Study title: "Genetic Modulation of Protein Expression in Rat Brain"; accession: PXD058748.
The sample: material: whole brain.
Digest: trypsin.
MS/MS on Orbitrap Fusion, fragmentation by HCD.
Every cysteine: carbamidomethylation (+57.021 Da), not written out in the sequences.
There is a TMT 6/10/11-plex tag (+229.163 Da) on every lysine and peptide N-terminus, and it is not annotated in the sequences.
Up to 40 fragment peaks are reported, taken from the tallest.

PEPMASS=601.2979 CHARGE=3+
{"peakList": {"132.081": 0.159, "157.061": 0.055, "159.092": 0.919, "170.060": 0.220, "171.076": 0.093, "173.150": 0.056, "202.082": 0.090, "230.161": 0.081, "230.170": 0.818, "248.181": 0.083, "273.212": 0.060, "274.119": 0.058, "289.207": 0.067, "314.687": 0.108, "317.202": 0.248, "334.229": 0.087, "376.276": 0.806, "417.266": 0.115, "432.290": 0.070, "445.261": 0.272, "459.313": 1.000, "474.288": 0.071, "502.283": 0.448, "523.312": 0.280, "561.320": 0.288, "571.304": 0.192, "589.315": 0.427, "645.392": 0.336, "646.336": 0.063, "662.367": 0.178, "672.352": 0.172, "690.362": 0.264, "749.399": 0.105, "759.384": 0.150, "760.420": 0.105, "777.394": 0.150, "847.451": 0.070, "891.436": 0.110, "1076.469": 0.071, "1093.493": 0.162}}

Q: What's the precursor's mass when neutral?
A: A neutral mass of 1800.872 Da follows from (m/z − 1.00728) × 3.

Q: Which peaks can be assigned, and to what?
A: {"376.276": "y1", "523.312": "y2", "317.202": "b1", "445.261": "b2", "502.283": "b3", "589.315": "b4", "690.362": "b5", "777.394": "b6", "891.436": "b7", "1093.493": "b9", "459.313": "y2-CH4SO", "645.392": "y3-CH4SO", "760.420": "y4-CH4SO", "847.451": "y5-CH4SO", "571.304": "b4-H2O", "672.352": "b5-H2O", "759.384": "b6-H2O", "1076.469": "b9-NH3", "289.207": "a1", "417.266": "a2", "474.288": "a3", "561.320": "a4", "662.367": "a5", "749.399": "a6", "202.082": "int. SN", "159.092": "imm W", "230.170": "tag ion"}

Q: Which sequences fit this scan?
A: SQGSTSNSDWM[+15.9949]K 0.99

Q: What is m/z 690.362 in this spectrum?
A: m/z 690.362 represents b5, namely the first 5 residues (SQGST), charge 1+.

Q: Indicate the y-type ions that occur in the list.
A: y1 and y2.

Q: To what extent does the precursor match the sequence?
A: That is an error of 0.0 ppm, since the calculated m/z is 601.2979.

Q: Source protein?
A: Microtubule-associated protein 1B (Map1b, P15205), residues 336 to 347.